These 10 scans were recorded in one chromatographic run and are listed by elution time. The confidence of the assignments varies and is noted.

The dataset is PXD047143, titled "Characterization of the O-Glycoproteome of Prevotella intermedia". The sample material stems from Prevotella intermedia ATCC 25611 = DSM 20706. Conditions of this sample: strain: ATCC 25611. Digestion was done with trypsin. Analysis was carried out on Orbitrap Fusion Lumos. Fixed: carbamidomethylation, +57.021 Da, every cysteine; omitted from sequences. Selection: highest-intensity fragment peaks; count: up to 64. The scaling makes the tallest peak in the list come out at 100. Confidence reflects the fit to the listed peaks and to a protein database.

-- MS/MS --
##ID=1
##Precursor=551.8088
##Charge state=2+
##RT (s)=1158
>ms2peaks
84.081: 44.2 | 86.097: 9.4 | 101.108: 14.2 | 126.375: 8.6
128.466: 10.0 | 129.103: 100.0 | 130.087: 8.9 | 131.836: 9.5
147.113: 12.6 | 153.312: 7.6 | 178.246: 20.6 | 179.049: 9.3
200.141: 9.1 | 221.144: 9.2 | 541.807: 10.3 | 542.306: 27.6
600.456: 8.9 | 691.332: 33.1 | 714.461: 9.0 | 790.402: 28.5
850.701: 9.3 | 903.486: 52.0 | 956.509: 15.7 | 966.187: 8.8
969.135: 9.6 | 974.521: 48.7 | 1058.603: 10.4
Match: KALVE(me)QTGDK (65%) / KALVEQTGD(me)K (20%)
Marked peaks for the leading candidate:
imm. K-NH3: 84.081
imm. L/I: 86.097
a1: 101.108
y1-H2O: 129.103
y1-NH3: 130.087
y1: 147.113
b2: 200.141
y6: 691.332
y7: 790.402
y8: 903.486
b9: 956.509
y9: 974.521

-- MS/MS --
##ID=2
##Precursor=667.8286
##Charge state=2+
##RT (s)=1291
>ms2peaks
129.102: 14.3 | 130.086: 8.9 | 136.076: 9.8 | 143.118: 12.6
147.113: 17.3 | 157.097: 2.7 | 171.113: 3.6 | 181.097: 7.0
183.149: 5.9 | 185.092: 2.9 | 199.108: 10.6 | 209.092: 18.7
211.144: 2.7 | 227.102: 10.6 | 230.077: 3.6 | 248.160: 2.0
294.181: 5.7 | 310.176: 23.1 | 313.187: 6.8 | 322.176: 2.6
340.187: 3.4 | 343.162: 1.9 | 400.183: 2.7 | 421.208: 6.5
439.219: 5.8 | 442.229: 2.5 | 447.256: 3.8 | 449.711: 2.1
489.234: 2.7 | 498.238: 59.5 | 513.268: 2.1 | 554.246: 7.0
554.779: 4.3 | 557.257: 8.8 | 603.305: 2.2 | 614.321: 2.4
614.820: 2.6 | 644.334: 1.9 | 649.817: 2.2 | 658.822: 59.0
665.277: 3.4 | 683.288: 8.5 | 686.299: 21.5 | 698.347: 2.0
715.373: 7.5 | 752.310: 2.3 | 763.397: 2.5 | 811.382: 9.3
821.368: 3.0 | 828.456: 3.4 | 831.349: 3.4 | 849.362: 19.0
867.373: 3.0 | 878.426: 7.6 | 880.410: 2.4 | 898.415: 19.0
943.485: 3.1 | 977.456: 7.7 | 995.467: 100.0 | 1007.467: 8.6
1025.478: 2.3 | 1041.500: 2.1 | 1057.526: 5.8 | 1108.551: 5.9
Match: EPIPSKEDEYK (99%)
Mods: none | Theoretical neutral mass: 1333.6402 Da | Mass error: +1.9 ppm | Bond coverage: 10 of 10 | Peptide ends: one end was not made by the enzyme
Marked peaks:
y1-H2O: 129.102
y1-NH3: 130.086
imm. Y: 136.076
y1: 147.113
PS-CO internal: 157.097
PI-CO internal: 183.149
PS internal: 185.092
a2: 199.108
b2-H2O: 209.092
PI internal: 211.144
b2: 227.102
y2: 310.176
PSK internal: 313.187
b3-H2O: 322.176
b3: 340.187
y3-H2O: 421.208
y3: 439.219
PSKE internal: 442.229
y7++: 449.711
y8-H2O++: 489.234
y8++: 498.238
y4: 554.246
y9++: 554.779
PSKED internal: 557.257
y10++: 603.305
parent-H2O++: 658.822
y5-H2O: 665.277
y5: 683.288
PSKEDE internal: 686.299
b7-H2O: 763.397
y6: 811.382
b8-H2O: 878.426
y7-H2O: 880.410
y7: 898.415
y8-H2O: 977.456
y8: 995.467
b9-H2O: 1007.467
b9: 1025.478
y9: 1108.551

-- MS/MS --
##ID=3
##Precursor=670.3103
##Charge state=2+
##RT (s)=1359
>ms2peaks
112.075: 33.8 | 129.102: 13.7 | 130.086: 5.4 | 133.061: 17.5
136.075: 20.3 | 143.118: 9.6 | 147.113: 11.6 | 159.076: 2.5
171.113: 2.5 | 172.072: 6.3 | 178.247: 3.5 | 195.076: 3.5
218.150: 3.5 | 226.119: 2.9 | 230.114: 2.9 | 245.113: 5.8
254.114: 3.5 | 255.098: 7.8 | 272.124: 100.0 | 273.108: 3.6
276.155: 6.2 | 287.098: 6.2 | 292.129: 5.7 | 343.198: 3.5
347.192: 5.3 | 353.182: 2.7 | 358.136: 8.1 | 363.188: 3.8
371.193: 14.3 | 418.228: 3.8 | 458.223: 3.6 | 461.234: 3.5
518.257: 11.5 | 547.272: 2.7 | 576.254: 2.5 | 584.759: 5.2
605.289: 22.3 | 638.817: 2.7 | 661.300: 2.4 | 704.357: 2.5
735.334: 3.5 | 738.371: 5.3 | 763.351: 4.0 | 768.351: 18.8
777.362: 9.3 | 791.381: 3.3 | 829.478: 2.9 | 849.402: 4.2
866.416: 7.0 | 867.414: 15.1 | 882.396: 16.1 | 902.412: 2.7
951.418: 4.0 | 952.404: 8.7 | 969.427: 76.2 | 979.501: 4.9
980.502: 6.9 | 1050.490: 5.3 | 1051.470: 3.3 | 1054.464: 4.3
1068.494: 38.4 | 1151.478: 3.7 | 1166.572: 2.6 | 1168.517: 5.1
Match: DK(fo)VSNYSGNAEK (85%)
Mods: formylation on K2 | Theoretical neutral mass: 1338.6052 Da | Mass error: +0.7 ppm | Bond coverage: 10 of 11
Marked peaks:
y1-H2O: 129.102
y1-NH3: 130.086
imm. Y: 136.075
y1: 147.113
GN internal: 172.072
b2-H2O: 254.114
b2-NH3: 255.098
b2: 272.124
y2: 276.155
a3: 343.198
y3: 347.192
b3-H2O: 353.182
b3: 371.193
b4: 458.223
y4: 461.234
y5: 518.257
y6: 605.289
parent-H2O++: 661.300
b6: 735.334
y7: 768.351
y8: 882.396
y9-H2O: 951.418
y9-NH3: 952.404
y9: 969.427
y10-H2O: 1050.490
y10-NH3: 1051.470
y10: 1068.494

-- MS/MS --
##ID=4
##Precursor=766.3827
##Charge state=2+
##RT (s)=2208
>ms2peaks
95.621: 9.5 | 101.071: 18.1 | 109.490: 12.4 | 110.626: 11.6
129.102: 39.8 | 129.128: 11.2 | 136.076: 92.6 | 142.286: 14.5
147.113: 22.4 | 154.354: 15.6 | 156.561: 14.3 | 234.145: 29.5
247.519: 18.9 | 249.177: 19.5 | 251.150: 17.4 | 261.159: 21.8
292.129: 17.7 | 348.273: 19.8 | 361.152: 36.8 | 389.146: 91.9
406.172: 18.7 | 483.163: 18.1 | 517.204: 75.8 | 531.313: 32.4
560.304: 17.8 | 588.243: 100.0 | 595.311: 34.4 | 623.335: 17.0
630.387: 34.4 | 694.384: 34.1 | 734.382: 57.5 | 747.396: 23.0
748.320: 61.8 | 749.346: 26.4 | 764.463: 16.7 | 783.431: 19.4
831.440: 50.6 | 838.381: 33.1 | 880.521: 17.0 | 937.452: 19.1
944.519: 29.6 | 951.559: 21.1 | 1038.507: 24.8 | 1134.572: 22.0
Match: AN(-nh3)GYQALHVTLM(ox)SK (45%) / ANGYQ(-nh3)ALHVTLM(ox)SK (25%)
Marked peaks for the leading candidate:
imm. Q: 101.071
y1-H2O: 129.102
imm. Y: 136.076
y1: 147.113
y2: 234.145
LH internal: 251.150
YQ internal: 292.129
a4: 361.152
b4: 389.146
b5: 517.204
y5-CH4SO: 531.313
b6: 588.243
y5: 595.311
y6-CH4SO: 630.387
y6: 694.384
parent-CH4SO++: 734.382
y7: 831.440
b8: 838.381
y8-CH4SO: 880.521
b9: 937.452
y8: 944.519
y9-CH4SO: 951.559
b10: 1038.507

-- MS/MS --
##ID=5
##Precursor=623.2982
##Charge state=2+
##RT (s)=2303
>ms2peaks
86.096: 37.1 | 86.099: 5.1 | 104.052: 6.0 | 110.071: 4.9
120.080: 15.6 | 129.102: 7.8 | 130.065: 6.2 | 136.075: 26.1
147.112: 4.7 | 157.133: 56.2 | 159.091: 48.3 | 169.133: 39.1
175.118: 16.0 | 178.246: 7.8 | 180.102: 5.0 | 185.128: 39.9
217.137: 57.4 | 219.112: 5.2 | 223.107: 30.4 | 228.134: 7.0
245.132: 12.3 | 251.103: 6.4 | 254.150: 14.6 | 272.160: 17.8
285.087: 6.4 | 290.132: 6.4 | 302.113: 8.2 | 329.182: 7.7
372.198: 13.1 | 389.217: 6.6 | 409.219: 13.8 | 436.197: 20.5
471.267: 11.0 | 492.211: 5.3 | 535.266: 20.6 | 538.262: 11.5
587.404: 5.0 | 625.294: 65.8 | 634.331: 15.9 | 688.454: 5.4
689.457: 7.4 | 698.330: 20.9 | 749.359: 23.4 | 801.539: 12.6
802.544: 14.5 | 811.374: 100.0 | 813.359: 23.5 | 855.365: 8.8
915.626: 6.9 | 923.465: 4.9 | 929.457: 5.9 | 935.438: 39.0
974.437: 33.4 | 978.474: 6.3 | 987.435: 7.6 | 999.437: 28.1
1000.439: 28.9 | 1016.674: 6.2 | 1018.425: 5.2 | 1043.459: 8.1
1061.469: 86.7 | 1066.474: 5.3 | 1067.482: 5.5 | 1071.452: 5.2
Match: ALSYWSESFR (99%)
Mods: none | Theoretical neutral mass: 1244.5826 Da | Mass error: -0.6 ppm | Bond coverage: 7 of 9 | Peptide ends: one end was not made by the enzyme
Marked peaks:
imm. L/I: 86.096
imm. F: 120.080
imm. Y: 136.075
a2: 157.133
imm. W: 159.091
y1: 175.118
b2: 185.128
SY-CO internal: 223.107
SY internal: 251.103
b3-H2O: 254.150
b3: 272.160
y3: 409.219
y4: 538.262
y5: 625.294
y6: 811.374
y7: 974.437
y8-H2O: 1043.459
y8: 1061.469

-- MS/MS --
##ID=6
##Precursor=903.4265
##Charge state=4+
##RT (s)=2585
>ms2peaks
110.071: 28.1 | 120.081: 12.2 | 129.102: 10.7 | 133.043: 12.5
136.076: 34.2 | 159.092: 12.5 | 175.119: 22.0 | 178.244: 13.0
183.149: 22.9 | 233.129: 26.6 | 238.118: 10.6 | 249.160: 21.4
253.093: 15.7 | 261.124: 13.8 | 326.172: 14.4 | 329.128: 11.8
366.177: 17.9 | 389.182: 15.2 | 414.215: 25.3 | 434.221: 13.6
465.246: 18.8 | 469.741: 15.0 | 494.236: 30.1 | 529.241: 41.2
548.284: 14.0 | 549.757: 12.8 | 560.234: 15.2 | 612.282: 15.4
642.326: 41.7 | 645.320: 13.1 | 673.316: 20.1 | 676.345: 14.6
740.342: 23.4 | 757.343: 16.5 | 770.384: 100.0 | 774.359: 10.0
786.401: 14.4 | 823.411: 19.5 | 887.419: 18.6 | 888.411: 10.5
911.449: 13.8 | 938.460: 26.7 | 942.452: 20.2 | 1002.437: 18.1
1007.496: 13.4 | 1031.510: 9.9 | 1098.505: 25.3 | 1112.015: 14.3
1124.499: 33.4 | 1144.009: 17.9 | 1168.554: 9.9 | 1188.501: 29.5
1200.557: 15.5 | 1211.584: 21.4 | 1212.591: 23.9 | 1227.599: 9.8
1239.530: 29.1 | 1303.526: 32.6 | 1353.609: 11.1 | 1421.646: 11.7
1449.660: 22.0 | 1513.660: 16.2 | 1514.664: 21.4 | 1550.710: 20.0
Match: YIHDIQPACLIGNNHHITPIDGEDFQM(ox)FE(me)R (90%)
Mods: oxidation on M27 and methylation on E29 | Theoretical neutral mass: 3609.6769 Da | Mass error: -0.0 ppm | Bond coverage: 18 of 29
Marked peaks:
imm. H: 110.071
imm. F: 120.081
imm. C(cam): 133.043
imm. Y: 136.076
y1: 175.119
y3++: 233.129
a2: 249.160
HD internal: 253.093
PID internal: 326.172
PAC internal: 329.128
IHD internal: 366.177
b3: 414.215
b7++: 434.221
y3: 465.246
b8++: 469.741
HDIQ internal: 494.236
b4: 529.241
y4-CH4SO: 548.284
b9++: 549.757
y4: 612.282
b5: 642.326
y5-CH4SO: 676.345
y5: 740.342
y12++: 757.343
b6: 770.384
y6-CH4SO: 823.411
b16++: 942.452
y7: 1002.437
b9: 1098.505
y19-CH4SO++: 1112.015
y9-CH4SO: 1124.499
y19++: 1144.009
y20-CH4SO++: 1168.554
y9: 1188.501
y20++: 1200.557
b10: 1211.584
b10 iso1: 1212.591
y10-CH4SO: 1239.530
y10: 1303.526
y12-CH4SO: 1449.660
y12: 1513.660
y12 iso1: 1514.664
y13-CH4SO: 1550.710

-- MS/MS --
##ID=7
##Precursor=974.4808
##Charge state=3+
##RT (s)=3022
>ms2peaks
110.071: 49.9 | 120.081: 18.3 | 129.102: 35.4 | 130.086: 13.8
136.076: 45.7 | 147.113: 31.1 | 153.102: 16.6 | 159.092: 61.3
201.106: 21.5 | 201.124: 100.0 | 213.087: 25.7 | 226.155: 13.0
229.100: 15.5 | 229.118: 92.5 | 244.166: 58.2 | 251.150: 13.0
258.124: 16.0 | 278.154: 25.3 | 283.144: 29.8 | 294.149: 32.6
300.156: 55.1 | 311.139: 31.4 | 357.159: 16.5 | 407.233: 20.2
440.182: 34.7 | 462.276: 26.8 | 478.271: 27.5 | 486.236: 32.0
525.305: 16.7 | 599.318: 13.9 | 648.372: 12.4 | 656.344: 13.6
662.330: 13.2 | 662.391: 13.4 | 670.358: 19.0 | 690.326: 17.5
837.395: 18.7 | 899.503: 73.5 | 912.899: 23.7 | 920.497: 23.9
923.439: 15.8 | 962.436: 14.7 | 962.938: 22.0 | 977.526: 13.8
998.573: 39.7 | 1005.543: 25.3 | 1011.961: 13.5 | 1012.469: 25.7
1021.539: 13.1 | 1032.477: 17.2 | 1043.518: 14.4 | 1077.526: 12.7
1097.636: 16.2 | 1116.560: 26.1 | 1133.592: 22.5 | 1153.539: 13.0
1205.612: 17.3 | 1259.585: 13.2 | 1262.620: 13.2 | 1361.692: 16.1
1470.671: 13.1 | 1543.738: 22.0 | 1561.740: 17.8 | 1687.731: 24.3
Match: YFEIHFTAEGDFTEHVVPVSLGAMPK (90%)
Mods: none | Theoretical neutral mass: 2920.4106 Da | Mass error: +3.4 ppm | Bond coverage: 11 of 25
Marked peaks:
imm. H: 110.071
imm. F: 120.081
y1-H2O: 129.102
y1-NH3: 130.086
imm. Y: 136.076
y1: 147.113
y2-H2O: 226.155
y2: 244.166
a2: 283.144
b2: 311.139
GAMP internal: 357.159
b3: 440.182
y5-NH3: 486.236
PVSLGA internal: 525.305
y6-NH3: 599.318
a5: 662.330
b5: 690.326
b6: 837.395
y9: 899.503
b15++: 912.899
b16++: 962.436
b16++ iso1: 962.938
y10: 998.573
b17++: 1011.961
b17++ iso1: 1012.469
y11: 1097.636
y21++: 1116.560
b20++: 1153.539
b14: 1687.731

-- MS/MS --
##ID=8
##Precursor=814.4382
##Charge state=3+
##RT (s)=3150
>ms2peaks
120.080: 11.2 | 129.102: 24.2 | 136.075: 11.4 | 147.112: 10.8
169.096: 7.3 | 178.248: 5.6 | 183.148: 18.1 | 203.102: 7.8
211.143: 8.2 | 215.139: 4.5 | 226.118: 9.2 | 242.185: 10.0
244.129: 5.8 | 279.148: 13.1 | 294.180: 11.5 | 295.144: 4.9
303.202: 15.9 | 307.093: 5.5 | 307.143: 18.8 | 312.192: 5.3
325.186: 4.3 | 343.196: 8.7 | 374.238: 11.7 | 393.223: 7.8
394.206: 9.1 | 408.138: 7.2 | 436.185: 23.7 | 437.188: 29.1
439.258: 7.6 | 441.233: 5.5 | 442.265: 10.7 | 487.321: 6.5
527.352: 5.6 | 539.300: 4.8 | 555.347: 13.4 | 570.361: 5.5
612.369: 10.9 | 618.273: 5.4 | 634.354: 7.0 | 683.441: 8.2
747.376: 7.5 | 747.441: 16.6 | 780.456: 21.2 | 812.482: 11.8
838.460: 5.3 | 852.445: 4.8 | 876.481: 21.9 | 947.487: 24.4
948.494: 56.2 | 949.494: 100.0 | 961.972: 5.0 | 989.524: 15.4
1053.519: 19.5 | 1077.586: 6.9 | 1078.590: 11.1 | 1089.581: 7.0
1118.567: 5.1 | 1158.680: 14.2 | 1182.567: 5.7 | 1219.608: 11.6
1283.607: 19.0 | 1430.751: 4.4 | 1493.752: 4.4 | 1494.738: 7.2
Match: DKVVIGPAPAPITEYELMIAGT(fo)K (75%)
Marked peaks:
y1-H2O: 129.102
imm. Y: 136.075
y1: 147.112
b2-H2O: 226.118
b2: 244.129
PIT-H2O internal: 294.180
PIT internal: 312.192
b3-H2O: 325.186
b3: 343.196
b9++: 439.258
PITE internal: 441.233
b4: 442.265
a5: 527.352
b5: 555.347
b6: 612.369
y13++: 747.376
b8: 780.456
y9: 1053.519
b12: 1158.680
y10: 1182.567
y11: 1283.607
y13: 1493.752

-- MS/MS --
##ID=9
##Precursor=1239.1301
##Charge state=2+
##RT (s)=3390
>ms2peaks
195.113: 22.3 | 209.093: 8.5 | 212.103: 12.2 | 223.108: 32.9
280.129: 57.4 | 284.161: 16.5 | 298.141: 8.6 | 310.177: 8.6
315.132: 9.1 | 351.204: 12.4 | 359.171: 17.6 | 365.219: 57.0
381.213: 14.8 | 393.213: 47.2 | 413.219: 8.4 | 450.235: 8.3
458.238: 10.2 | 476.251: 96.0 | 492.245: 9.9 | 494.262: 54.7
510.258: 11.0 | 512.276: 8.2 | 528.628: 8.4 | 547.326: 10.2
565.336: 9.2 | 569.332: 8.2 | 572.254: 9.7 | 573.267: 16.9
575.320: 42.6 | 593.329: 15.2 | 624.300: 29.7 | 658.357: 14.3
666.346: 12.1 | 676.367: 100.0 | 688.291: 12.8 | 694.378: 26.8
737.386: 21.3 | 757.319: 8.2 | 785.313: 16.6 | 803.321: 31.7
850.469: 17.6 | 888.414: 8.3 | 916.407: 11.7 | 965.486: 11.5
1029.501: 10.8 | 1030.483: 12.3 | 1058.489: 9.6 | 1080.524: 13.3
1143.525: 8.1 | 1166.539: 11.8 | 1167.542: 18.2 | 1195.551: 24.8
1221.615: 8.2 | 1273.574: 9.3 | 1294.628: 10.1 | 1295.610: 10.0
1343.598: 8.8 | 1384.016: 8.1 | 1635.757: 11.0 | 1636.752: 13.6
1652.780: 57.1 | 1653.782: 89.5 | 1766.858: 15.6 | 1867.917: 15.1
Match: (ac)-TPGLTVTLPNFVDDDIINEAYK (85%)
Mods: acetylation on the N-terminus | Theoretical neutral mass: 2476.2373 Da | Mass error: +3.4 ppm | Bond coverage: 12 of 21 | Protein match: Urocanate hydratase (hutU, A0A2A6EE48) | Residues: 644-665
Marked peaks:
b2-H2O: 223.108
b3-H2O: 280.129
b3: 298.141
y2: 310.177
NEA internal: 315.132
PNF internal: 359.171
y3: 381.213
b4-H2O: 393.213
PNFV internal: 458.238
y4-H2O: 492.245
b5-H2O: 494.262
y4: 510.258
b5: 512.276
PGLTVT internal: 569.332
PNFVD internal: 573.267
b6-H2O: 593.329
y5: 624.300
PNFVDD internal: 688.291
b7-H2O: 694.378
y6: 737.386
y7: 850.469
y9: 1080.524
y10: 1195.551
y11: 1294.628
y14-NH3: 1635.757
y14-NH3 iso1: 1636.752
y14: 1652.780
y14 iso1: 1653.782

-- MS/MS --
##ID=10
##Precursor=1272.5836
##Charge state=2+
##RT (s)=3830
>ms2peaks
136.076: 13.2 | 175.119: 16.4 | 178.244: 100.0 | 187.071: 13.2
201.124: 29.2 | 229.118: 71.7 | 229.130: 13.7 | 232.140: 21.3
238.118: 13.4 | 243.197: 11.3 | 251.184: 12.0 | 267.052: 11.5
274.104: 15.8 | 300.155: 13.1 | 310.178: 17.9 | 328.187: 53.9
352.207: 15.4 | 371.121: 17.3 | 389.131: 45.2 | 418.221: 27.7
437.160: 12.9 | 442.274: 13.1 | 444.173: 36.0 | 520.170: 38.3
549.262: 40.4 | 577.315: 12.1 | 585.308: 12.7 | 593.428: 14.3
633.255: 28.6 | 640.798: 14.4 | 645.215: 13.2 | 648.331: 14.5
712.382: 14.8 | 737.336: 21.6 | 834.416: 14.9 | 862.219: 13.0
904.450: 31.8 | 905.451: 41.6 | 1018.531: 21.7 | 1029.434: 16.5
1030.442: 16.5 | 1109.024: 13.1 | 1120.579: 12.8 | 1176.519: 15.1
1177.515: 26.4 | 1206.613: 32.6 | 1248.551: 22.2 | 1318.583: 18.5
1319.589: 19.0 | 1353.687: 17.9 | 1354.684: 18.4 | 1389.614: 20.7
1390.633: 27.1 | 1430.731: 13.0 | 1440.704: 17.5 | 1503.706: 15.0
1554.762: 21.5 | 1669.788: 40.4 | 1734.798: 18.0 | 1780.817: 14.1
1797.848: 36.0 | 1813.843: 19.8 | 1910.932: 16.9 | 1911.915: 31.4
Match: DASDMIIQDNSFSTIAN(deam)AVMWGR at M+1 (90%)
Mods: deamidation on N17 | Theoretical neutral mass: 2542.1468 Da | Bond coverage: 17 of 22 | Protein match: Haloacid dehalogenase (CUB97_09210, A0A2M8MBE9) | Residues: 490-512
Marked peaks:
y1: 175.119
b2: 187.071
y2: 232.140
b3: 274.104
IAN(deam) internal: 300.155
b4-H2O: 371.121
b4: 389.131
y3: 418.221
b5: 520.170
y4: 549.262
b6: 633.255
y5: 648.331
y9: 1018.531
y11: 1206.613
y12: 1353.687
y12 iso1: 1354.684
y13: 1440.704
y14: 1554.762
y15: 1669.788
y16-NH3: 1780.817
y16: 1797.848
y17: 1910.932